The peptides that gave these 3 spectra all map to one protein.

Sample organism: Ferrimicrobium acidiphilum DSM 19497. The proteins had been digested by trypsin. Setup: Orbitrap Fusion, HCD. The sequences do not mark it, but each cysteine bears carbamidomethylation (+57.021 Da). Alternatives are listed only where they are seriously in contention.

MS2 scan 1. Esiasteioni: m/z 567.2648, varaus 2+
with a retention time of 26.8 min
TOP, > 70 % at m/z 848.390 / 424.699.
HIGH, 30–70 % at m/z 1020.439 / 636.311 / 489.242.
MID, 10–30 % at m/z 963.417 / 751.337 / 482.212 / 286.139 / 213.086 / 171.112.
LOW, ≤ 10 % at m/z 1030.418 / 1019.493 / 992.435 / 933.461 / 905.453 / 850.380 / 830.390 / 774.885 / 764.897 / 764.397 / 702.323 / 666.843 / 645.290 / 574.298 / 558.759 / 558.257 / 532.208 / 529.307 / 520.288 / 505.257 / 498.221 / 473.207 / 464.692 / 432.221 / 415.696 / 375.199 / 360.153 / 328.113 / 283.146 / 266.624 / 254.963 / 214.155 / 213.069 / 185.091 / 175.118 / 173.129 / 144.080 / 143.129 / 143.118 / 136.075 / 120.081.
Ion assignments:
175.118  y1
375.199  y3
432.221  y4
489.242  y5
636.311  y6
751.337  y7
848.390  y8
424.699  y8++
963.417  y9
482.212  y9++
1020.439  y10
171.112  b2
286.139  b3
498.221  b5
645.290  b6
415.696  y8-H2O++
473.207  y9-H2O++
143.118  a2
558.257  prec-H2O++
185.091  internal-DP-CO
213.086  internal-DP
328.113  internal-DPD
360.153  internal-PDF
120.081  Imm-F
558.759  prec-H2O++ iso1
ID: LGDPDFGGAER
Confidence in the match: near certain, 99%

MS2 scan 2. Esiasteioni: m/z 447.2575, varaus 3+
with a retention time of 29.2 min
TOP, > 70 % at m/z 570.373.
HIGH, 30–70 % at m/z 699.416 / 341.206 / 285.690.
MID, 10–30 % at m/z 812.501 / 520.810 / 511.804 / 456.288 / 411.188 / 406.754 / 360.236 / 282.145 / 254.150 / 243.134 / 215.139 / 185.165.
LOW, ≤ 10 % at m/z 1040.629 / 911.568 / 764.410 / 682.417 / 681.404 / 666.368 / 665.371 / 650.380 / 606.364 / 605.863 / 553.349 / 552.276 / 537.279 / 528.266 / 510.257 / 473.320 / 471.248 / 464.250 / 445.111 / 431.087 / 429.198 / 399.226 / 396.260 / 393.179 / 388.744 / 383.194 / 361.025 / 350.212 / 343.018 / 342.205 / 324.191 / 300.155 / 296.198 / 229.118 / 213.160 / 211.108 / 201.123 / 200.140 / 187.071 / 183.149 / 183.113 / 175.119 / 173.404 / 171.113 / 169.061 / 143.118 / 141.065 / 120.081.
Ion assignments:
175.119  y1
360.236  y3
473.320  y4
570.373  y5
285.690  y5++
699.416  y6
350.212  y6++
812.501  y7
406.754  y7++
911.568  y8
456.288  y8++
520.810  y9++
605.863  y11++
187.071  b2
300.155  b3
429.198  b4
528.266  b5
553.349  y5-NH3
681.404  y6-H2O
341.206  y6-H2O++
511.804  y9-H2O++
169.061  b2-H2O
282.145  b3-H2O
411.188  b4-H2O
510.257  b5-H2O
143.118  internal-GL-CO
171.113  internal-GL
185.165  internal-VI-CO
201.123  internal-EV-CO
211.108  internal-EV-H2O
213.160  internal-VI
215.139  internal-LE-CO
229.118  internal-EV
243.134  internal-LE
324.191  internal-LEV-H2O
342.205  internal-LEV
396.260  internal-PLGK
399.226  internal-GLEV
471.248  internal-EVIE
606.364  y11++ iso1
ID: EGLEVIEPLGKR
Confidence in the match: near certain, 99%

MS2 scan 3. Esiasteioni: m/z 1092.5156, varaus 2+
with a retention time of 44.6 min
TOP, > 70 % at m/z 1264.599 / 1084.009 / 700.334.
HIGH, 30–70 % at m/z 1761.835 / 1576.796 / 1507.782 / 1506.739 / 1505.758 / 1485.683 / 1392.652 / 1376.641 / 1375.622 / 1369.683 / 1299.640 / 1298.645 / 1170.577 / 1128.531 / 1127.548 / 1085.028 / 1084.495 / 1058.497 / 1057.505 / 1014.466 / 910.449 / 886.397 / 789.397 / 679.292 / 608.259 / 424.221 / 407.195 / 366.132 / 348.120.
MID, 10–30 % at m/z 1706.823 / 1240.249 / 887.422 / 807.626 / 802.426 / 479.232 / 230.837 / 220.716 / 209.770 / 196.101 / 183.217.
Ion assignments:
424.221  y3
700.334  y5
886.397  y7
1014.466  y8
1127.548  y9
1264.599  y10
1392.652  y11
1505.758  y12
1576.796  y13
366.132  b3
608.259  b5
679.292  b6
1057.505  b9
1170.577  b10
1298.645  b11
1369.683  b12
407.195  y3-NH3
1375.622  y11-NH3
348.120  b3-H2O
1084.009  prec-NH3++
1299.640  b11 iso1
ID: DSYLEALQHLQADFENYK
Confidence in the match: near certain, 99%

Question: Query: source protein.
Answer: Protein GrpE (grpE, A0A0D8FVC0).

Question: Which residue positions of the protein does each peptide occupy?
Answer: LGDPDFGGAER (70-80), DSYLEALQHLQADFENYK (114-131), EGLEVIEPLGKR (194-205).

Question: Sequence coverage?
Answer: The protein has 250 residues and they cover 41 of them (16%).